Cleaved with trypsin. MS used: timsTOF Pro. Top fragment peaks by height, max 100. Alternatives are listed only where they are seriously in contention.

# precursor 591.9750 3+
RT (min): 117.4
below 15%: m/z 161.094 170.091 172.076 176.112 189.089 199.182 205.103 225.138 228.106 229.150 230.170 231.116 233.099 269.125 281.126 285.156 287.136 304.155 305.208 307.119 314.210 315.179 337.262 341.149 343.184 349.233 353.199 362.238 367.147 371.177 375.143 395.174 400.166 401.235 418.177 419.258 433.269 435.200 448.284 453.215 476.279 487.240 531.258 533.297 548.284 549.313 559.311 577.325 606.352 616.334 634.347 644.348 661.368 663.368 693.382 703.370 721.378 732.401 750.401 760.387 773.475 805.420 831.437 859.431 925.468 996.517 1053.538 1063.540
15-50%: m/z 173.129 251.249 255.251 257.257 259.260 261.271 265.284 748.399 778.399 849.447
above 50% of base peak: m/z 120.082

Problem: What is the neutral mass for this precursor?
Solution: 1772.903 Da, which is the difference m/z − 1.00728 multiplied by 3.

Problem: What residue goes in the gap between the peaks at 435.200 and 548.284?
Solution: The difference is 113.084, which corresponds to leucine or isoleucine (L/I), residue mass 113.084.

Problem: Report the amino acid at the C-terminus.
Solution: It is arginine (R).

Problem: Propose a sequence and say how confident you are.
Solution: [TMTpro]-GGGTGSGFTSLLMER
Probability: 99%

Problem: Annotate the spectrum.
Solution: 435.200 y3, 548.284 y4, 661.368 y5, 748.399 y6, 849.447 y7, 996.517 y8, 1053.538 y9, 362.238 b1, 419.258 b2, 476.279 b3, 577.325 b4, 634.347 b5, 721.378 b6, 778.399 b7, 925.468 b8, 287.136 y2-NH3, 418.177 y3-NH3, 531.258 y4-NH3, 644.348 y5-NH3, 831.437 y7-H2O, 559.311 b4-H2O, 616.334 b5-H2O, 703.370 b6-H2O, 760.387 b7-H2O, 448.284 a3, 606.352 a5, 693.382 a6, 750.401 a7, 120.082 imm F

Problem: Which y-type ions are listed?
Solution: y3, y4, y5, y6, y7, y8 and y9.

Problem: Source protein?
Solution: Tubulin alpha-1A chain (TUBA1A, P68362), residues 142 to 156; it is shared, with other genes numbering 9.

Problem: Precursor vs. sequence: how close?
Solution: By calculation the m/z is 591.9757, which means an error of -1.1 ppm.

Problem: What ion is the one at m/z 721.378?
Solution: m/z 721.378, ion b6, the first 6 residues (GGGTGS), charge 1+.